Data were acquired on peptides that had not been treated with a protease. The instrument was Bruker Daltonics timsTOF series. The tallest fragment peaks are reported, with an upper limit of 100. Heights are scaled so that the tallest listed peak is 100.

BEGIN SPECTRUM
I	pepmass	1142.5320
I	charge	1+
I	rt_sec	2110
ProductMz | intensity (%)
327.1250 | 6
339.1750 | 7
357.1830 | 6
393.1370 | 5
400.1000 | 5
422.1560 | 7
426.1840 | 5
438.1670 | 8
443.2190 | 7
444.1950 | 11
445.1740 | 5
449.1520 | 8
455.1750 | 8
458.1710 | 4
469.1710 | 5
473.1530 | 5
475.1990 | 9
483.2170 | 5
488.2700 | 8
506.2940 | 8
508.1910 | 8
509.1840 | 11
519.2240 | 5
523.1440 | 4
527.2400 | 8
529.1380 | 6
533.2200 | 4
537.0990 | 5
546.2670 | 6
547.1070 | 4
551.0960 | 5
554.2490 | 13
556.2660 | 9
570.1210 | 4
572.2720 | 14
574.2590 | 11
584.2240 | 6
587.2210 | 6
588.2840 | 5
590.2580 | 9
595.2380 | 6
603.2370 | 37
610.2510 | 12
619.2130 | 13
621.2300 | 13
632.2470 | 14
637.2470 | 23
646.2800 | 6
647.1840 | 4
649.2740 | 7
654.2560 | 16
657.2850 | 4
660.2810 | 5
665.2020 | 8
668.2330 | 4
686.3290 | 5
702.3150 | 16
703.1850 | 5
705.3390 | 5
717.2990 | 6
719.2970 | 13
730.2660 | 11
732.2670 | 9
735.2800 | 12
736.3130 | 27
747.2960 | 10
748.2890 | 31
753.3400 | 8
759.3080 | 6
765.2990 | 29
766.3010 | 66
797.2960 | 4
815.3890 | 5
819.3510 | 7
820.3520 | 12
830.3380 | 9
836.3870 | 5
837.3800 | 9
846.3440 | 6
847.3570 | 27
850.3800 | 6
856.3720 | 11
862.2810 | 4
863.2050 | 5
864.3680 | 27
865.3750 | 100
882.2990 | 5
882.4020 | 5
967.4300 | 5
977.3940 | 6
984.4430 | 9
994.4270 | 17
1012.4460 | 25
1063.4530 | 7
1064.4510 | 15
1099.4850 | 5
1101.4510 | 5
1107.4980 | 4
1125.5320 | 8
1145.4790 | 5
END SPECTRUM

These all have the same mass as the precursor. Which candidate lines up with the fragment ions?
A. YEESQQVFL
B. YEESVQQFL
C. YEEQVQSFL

YEESQQVFL, candidate A.

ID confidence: confident
Marked peaks:
506.2940,y4
422.1560,b3
509.1840,b4
637.2470,b5
765.2990,b6
864.3680,b7
747.2960,b6-H2O
443.2190,int SQQV